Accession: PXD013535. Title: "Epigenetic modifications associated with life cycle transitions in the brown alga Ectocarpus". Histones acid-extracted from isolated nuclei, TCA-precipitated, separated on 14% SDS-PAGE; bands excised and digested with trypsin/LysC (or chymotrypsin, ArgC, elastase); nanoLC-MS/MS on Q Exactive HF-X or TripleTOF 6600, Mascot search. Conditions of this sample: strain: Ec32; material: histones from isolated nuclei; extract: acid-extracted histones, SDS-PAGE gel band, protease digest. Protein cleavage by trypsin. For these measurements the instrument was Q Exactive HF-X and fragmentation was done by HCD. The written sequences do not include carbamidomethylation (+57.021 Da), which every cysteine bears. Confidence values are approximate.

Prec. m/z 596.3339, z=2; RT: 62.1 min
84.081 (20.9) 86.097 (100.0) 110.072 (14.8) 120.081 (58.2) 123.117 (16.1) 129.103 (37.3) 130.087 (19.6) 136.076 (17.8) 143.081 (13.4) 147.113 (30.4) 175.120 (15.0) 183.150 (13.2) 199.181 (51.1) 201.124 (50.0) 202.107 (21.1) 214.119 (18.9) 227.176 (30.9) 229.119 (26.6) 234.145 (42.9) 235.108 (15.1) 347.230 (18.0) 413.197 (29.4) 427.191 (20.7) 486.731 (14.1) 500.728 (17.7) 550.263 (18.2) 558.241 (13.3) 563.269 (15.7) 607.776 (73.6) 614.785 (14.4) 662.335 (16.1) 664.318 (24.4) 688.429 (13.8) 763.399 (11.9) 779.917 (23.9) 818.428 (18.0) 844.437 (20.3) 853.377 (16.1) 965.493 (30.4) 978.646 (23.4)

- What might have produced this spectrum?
  ILFGVVSAEEK
Estimated probability: 99%

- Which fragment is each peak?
  84.081 immonium K-NH3 | 86.097 immonium L/I | 120.081 immonium F | 129.103 y1-H2O | 130.087 y1-NH3 | 147.113 y1 | 199.181 a2 | 227.176 b2 | 563.269 y5 | 662.335 y6 | 818.428 y8 | 965.493 y9